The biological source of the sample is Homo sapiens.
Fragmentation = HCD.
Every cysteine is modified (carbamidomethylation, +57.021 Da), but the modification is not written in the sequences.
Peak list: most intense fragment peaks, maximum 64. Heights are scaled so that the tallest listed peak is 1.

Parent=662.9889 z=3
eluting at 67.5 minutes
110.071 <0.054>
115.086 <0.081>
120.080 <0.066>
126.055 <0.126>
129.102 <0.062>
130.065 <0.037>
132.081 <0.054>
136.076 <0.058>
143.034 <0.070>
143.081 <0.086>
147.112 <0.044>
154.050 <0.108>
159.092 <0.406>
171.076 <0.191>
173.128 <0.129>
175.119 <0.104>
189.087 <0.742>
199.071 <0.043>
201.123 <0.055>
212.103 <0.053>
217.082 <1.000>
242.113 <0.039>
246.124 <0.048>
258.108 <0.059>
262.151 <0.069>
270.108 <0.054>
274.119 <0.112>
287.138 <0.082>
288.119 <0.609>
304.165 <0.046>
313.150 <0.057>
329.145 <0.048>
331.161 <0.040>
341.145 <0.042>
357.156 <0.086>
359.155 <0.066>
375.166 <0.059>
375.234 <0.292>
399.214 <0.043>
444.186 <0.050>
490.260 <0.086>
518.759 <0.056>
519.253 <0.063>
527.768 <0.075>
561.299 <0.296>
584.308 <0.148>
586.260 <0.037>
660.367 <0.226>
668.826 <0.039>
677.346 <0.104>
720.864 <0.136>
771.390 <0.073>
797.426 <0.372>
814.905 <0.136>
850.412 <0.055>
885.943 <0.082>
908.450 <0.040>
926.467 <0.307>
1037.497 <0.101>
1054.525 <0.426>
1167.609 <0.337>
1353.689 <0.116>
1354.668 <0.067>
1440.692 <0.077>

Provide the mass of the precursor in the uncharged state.
A neutral mass of 1985.945 Da follows from (m/z − 1.00728) × 3.

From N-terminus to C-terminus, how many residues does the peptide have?
Its length is 18 residues.

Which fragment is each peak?
110.071	Imm-H
115.086	internal AA-CO
143.081	internal AA
159.092	Imm-W
173.128	internal LS-CO
175.119	y1
189.087	a2
199.071	b2-H2O
201.123	internal LS
217.082	b2
246.124	internal SW-CO
258.108	internal QE
262.151	y2
270.108	b3-H2O
274.119	internal SW
288.119	b3
331.161	a4
341.145	b4-H2O
357.156	internal TSW-H2O
359.155	b4
375.166	internal TSW
375.234	y3
399.214	y7++
490.260	y4
518.759	y9-H2O++
519.253	y9-NH3++
527.768	y9++
561.299	y5
584.308	y10++
660.367	y6
677.346	y11++
720.864	y12++
771.390	y13++
797.426	y7
814.905	y14++
885.943	y16++
908.450	y8-H2O
926.467	y8
1037.497	y9-NH3
1054.525	y9
1167.609	y10
1353.689	y11

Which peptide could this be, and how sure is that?
  SEAASTSWLQEHVADLSR	0.99

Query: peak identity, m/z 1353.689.
The annotation at m/z 1353.689 is y11, which stands for the last 11 residues (WLQEHVADLSR), charge 1+.

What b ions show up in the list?
b2, b3 and b4.

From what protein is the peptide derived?
Zinc transporter 6 (SLC30A6, Q6NXT4), residues 164 to 181.